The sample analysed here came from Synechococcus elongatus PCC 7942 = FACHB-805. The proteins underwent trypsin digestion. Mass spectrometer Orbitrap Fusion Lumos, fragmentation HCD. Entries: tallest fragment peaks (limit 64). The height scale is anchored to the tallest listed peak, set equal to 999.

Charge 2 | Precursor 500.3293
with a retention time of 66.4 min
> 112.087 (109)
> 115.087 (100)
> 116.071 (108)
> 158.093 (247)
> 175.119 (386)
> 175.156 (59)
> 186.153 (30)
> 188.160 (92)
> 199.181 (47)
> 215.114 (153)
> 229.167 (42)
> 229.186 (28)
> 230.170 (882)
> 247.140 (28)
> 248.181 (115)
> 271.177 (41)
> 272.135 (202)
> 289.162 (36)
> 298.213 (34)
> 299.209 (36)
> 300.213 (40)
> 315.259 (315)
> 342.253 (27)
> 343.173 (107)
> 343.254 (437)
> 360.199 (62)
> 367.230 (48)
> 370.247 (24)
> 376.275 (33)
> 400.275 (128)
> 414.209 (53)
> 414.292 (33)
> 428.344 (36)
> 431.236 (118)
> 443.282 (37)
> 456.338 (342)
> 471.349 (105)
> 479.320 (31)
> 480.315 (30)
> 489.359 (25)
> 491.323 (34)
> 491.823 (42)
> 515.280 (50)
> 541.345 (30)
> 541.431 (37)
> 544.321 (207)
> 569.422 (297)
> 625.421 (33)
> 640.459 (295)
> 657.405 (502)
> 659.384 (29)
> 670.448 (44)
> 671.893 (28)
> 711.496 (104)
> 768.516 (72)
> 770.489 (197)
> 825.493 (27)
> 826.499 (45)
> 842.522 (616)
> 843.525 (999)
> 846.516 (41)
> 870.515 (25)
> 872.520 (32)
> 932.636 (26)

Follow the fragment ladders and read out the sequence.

The precursor m/z of 500.3293 at charge 2+ translates to a neutral mass of 998.644 Da.

y ions read from the C-terminal end; the starting point is water plus a proton (19.018):
y1 175.119: +156.101 = R
y? 289.162: +114.043 = a mass that would fit N, or G + G
y? 360.199: +71.037 = A
y? 431.236: +71.037 = A
y? 544.321: +113.085 = L/I
y? 657.405: +113.084 = L/I
Gap from the last y ion to MH+: 342.25 = L/I with the terminal +229.16

Stepping through the b ions from the N-terminus, beginning from a proton (1.007):
b1 343.254: +342.247 = L/I with the terminal +229.16
b2 456.338: +113.084 = L/I
b3 569.422: +113.084 = L/I
b4 640.459: +71.037 = A
b5 711.496: +71.037 = A
b6 768.516: +57.020 = G
Last b -> MH+ - H2O (whole peptide): 213.12 = tentatively G + R, or N + V, order unknown

Given the precursor mass, the b ion at 768.516 and the y ion at 175.119 break bonds that are 57.02 apart: G

Record: peptide (tmt)-ILIAAGGR, matched; mass 998.644 Da, calculated. The mass differences alone cannot distinguish L from I.

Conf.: very high
Peaks accounted for:
| m/z | ion |
|---|---|
| 230.170 | intact tag |
| 657.405 | y7 |
| 343.254 | b1 |
| 175.119 | y1 |
| 456.338 | b2 |
| 315.259 | a1 |
| 569.422 | b3 |
| 640.459 | b4 |
| 158.093 | y1-NH3 |
| 544.321 | y6 |
| 272.135 | y3-NH3 |
| 215.114 | y2-NH3 |
| 431.236 | y5 |
| 112.087 | imm R-NH3 |
| 343.173 | y4-NH3 |
| 711.496 | b5 |
| 768.516 | b6 |
| 360.199 | y4 |
| 414.209 | y5-NH3 |
| 491.823 | parent-H2O(2+) iso1 |
| 541.431 | a3 |
| 289.162 | y3 |
| 428.344 | a2 |
| 491.323 | parent-H2O(2+) |
| 298.213 | int(LIA) |